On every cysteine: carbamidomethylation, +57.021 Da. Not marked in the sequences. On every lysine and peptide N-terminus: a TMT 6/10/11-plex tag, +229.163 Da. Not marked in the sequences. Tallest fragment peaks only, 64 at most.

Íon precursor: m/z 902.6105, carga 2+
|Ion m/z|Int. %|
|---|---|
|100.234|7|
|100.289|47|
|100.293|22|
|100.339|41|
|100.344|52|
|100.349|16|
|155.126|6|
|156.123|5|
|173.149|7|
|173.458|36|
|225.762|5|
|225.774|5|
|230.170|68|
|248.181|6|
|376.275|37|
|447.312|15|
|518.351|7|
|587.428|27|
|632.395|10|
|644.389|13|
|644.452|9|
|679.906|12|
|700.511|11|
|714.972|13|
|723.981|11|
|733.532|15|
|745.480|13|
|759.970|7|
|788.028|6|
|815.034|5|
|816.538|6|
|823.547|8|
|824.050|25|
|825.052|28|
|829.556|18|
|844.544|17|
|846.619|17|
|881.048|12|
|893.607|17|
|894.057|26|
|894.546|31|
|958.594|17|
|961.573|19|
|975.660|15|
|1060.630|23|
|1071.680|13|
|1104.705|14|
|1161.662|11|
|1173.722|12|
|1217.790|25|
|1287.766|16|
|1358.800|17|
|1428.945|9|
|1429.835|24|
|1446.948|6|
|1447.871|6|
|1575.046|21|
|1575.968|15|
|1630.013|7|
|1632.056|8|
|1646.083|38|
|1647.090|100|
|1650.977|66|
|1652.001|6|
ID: KIEELKK
Confidence: 0.90
Mods: only the fixed ones | Molecular formula: C72[13C]16H154N14[15N]4O20 | Residues whose order the peaks leave open: none
Peak assignments: cleaved tag 230.170, y1 376.275, b1 587.428, b2 700.511, b6^2 714.972, y2 733.532, b3 829.556, y3 846.619, p-18^2 893.607, b4 958.594, y4 975.660, b5 1071.680, y5 1104.705, y6 1217.790, b6 1428.945

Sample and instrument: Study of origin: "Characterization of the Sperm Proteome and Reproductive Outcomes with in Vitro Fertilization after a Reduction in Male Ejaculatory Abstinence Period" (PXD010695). Sample source (organism): Homo sapiens. The digest was prepared with trypsin. These are HCD spectra acquired on Orbitrap Fusion.